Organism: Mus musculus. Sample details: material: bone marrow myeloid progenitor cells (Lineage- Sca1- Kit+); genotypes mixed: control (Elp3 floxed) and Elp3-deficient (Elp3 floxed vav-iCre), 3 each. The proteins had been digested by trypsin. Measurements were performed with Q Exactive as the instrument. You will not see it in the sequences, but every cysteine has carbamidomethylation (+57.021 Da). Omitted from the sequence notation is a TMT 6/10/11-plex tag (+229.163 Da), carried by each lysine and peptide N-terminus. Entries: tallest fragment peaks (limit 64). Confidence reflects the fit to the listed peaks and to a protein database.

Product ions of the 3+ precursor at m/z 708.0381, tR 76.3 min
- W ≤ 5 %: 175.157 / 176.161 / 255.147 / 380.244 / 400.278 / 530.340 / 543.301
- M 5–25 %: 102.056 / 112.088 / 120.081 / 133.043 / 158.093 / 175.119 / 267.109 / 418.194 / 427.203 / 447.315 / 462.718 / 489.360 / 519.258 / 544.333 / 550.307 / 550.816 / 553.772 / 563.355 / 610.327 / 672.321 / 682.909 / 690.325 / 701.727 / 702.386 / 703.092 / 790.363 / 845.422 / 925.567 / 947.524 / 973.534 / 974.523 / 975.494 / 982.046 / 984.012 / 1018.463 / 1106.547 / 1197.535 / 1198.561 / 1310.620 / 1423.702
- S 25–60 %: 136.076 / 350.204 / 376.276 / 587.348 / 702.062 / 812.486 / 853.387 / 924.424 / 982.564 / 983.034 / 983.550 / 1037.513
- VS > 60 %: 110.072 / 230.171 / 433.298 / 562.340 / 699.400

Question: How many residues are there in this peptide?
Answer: 15 amino acid residues.

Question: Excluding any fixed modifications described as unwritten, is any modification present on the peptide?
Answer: No modifications to list.

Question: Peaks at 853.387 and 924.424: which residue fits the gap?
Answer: That is a gap of 71.037, so it matches alanine (A) (residue mass 71.037).

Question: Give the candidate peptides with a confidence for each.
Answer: DNSGSYALCLLHEGK
How sure: 99%

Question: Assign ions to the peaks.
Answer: 376.276 -> y1 +K, 433.298 -> y2 +G, 562.340 -> y3 +E, 699.400 -> y4 +H, 350.204 -> y4²⁺, 812.486 -> y5 +L, 925.567 -> y6 +L, 543.301 -> y7²⁺ +C, 690.325 -> b5, 853.387 -> b6 +Y, 924.424 -> b7 +A, 1037.513 -> b8 +L, 1197.535 -> b9 +C, 1310.620 -> b10 +L, 1423.702 -> b11 +L, 845.422 -> b13²⁺ +HE, 544.333 -> y3-H2O, 672.321 -> b5-H2O, 267.109 -> int. HE, 102.056 -> imm. E, 110.072 -> imm. H, 133.043 -> imm. C(cam), 136.076 -> imm. Y, 230.171 -> intact tag

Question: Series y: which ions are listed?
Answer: y1, y2, y3, y4, y5, y6 and y7.

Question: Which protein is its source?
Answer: Tyrosine-protein kinase SYK (Syk, P48025), residues 197 to 211.